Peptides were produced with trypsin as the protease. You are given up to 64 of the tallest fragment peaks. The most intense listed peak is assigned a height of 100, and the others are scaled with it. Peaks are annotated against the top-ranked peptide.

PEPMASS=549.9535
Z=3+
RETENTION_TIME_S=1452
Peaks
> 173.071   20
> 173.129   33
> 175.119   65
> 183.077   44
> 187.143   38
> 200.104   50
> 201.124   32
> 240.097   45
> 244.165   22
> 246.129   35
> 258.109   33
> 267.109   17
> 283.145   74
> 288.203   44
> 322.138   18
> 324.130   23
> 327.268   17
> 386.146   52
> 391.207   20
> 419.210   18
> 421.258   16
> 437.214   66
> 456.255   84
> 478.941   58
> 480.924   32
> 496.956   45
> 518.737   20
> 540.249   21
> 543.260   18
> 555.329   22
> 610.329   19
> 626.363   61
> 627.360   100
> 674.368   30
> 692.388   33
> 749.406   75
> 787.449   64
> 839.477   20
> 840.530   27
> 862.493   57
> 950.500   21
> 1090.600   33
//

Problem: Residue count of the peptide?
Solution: Its length is 16 residues.

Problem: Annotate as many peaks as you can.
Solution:
175.119 y1
456.255 y4
555.329 y5
692.388 y6
749.406 y7
862.493 y8
1090.600 y10
610.329 y11^2+
200.104 b2
674.368 y6-18
183.077 b2-17
540.249 b6-18
421.258 int ILGH

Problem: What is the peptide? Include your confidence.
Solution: AQAGTEDILGHVPSPR - confident

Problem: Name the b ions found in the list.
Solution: b2.

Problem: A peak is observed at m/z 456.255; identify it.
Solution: m/z 456.255 = y4; the last 4 residues (PSPR), charge 1+.